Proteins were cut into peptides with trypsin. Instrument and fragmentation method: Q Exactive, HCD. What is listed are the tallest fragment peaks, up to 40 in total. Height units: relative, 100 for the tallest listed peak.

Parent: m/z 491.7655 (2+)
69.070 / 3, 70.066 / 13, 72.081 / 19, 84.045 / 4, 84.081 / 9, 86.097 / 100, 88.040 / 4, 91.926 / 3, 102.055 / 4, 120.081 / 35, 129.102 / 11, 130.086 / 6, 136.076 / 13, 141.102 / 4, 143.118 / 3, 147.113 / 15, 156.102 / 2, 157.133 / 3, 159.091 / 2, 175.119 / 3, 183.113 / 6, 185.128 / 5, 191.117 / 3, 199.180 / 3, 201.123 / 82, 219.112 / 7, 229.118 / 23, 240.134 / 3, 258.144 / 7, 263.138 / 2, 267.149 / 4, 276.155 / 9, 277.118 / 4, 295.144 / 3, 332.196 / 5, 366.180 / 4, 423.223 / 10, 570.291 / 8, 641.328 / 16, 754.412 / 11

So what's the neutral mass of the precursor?
981.516 Da, from (m/z − 1.00728) × 2.

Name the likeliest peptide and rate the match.
DLIAFFEK
Estimated probability: 99%

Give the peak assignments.
86.097 [imm(L/I)], 201.123 [a2], 120.081 [imm(F)], 229.118 [b2], 641.328 [y5], 147.113 [y1], 129.102 [y1-H2O], 754.412 [y6], 423.223 [y3], 276.155 [y2], 84.081 [imm(K-NH3)], 570.291 [y4], 219.112 [internal AF], 258.144 [y2-H2O], 130.086 [y1-NH3], 185.128 [internal IA], 332.196 [internal IAF], 277.118 [internal FE], 84.045 [imm(E-H2O)], 102.055 [imm(E)], 88.040 [a1], 366.180 [internal AFF], 267.149 [internal FF-CO], 157.133 [internal IA-CO], 295.144 [internal FF], 191.117 [internal AF-CO]

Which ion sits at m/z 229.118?
The peak at m/z 229.118 belongs to b2, i.e. the first 2 residues (DL), charge 1+.